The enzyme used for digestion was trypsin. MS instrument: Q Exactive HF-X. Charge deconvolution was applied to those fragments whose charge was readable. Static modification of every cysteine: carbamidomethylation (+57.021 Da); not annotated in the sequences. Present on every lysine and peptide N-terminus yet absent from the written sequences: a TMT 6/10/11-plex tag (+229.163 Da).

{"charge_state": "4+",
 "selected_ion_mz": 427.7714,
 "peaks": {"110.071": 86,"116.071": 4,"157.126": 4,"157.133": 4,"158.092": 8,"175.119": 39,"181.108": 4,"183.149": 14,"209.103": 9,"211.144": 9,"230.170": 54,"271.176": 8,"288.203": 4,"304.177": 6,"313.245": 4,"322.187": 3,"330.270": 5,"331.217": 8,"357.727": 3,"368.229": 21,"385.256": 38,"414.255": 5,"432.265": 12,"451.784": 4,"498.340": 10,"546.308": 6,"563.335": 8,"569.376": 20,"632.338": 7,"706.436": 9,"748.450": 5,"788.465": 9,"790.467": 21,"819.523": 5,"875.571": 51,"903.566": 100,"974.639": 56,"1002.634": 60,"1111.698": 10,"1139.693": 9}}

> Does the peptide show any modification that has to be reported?
Nope.

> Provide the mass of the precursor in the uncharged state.
Take the m/z, subtract 1.00728, multiply what remains by 4, and you get 1707.056 Da.

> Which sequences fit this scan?
  TTNKVHAIPLR (confident)

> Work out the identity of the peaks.
y_1 (175.119) | y_2 (288.203) | y_3 (385.256) | y_4 (498.340) | y_5 (569.376) | y_6 (706.436) | b_1 (331.217) | b_2 (432.265) | b_3 (546.308) | b_4 (903.566) | b_5 (1002.634) | b_6 (1139.693) | y_1-NH3 (158.092) | y_2-NH3 (271.176) | y_3-NH3 (368.229) | b_2-H2O (414.255) | a_4 (875.571) | a_5 (974.639) | a_6 (1111.698) | int HA-CO (181.108) | int IP-CO (183.149) | int HA (209.103) | int IP (211.144) | int HAI (322.187) | imm. H (110.071) | cleaved tag (230.170)

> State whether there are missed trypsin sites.
Cleavage was missed after K4, for a total of 1.